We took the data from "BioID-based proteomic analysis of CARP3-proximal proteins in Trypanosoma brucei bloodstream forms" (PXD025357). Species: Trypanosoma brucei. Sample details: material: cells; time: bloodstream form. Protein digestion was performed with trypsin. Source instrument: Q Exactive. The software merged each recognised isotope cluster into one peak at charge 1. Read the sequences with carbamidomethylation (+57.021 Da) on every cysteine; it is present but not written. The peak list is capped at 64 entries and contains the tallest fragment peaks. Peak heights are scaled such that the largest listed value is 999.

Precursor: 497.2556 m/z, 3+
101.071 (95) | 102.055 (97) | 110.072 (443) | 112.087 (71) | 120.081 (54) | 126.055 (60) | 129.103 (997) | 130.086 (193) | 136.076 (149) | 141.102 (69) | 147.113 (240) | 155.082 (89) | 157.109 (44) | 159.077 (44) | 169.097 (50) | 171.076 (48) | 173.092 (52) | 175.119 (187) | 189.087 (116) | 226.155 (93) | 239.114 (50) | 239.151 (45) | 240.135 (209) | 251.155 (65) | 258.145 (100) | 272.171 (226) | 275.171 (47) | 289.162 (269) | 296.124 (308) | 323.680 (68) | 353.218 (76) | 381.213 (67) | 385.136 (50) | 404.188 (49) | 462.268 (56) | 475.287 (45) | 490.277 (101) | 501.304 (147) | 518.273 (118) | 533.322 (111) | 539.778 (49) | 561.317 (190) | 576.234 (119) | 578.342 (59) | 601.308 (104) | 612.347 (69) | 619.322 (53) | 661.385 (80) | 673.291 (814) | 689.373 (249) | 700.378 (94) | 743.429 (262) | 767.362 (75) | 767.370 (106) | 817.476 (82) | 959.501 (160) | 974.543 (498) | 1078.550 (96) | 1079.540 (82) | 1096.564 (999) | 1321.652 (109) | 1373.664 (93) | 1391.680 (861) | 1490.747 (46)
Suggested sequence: RLGYAQKPGDDNR (99%)
Mods: none
Molecular formula: C62H100N22O21
Organism: Trypanosoma brucei
Neutral mass: 1488.745 Da
Assigned peaks:
101.071 (95) (imm(Q)) | 102.055 (97) (?) | 110.072 (443) (?) | 112.087 (71) (imm(R-NH3)) | 120.081 (54) (?) | 126.055 (60) (?) | 129.103 (997) (?) | 130.086 (193) (?) | 136.076 (149) (imm(Y)) | 141.102 (69) (?) | 147.113 (240) (?) | 155.082 (89) (?) | 157.109 (44) (y1-H2O) | 159.077 (44) (?) | 169.097 (50) (?) | 171.076 (48) (?) | 173.092 (52) (?) | 175.119 (187) (y1) | 189.087 (116) (?) | 226.155 (93) (?) | 239.114 (50) (?) | 239.151 (45) (?) | 240.135 (209) (?) | 251.155 (65) (?) | 258.145 (100) (?) | 272.171 (226) (?) | 275.171 (47) (?) | 289.162 (269) (y2) | 296.124 (308) (?) | 323.680 (68) (?) | 353.218 (76) (?) | 381.213 (67) (?) | 385.136 (50) (internal PGDD) | 404.188 (49) (y3) | 462.268 (56) (?) | 475.287 (45) (?) | 490.277 (101) (b4) | 501.304 (147) (?) | 518.273 (118) (?) | 533.322 (111) (a5) | 539.778 (49) (?) | 561.317 (190) (b5) | 576.234 (119) (y5) | 578.342 (59) (?) | 601.308 (104) (b11++) | 612.347 (69) (?) | 619.322 (53) (?) | 661.385 (80) (?) | 673.291 (814) (y6) | 689.373 (249) (b6) | 700.378 (94) (?) | 743.429 (262) (?) | 767.362 (75) (?) | 767.370 (106) (?) | 817.476 (82) (b7) | 959.501 (160) (?) | 974.543 (498) (?) | 1078.550 (96) (?) | 1079.540 (82) (?) | 1096.564 (999) (?) | 1321.652 (109) (?) | 1373.664 (93) (?) | 1391.680 (861) (?) | 1490.747 (46) (?)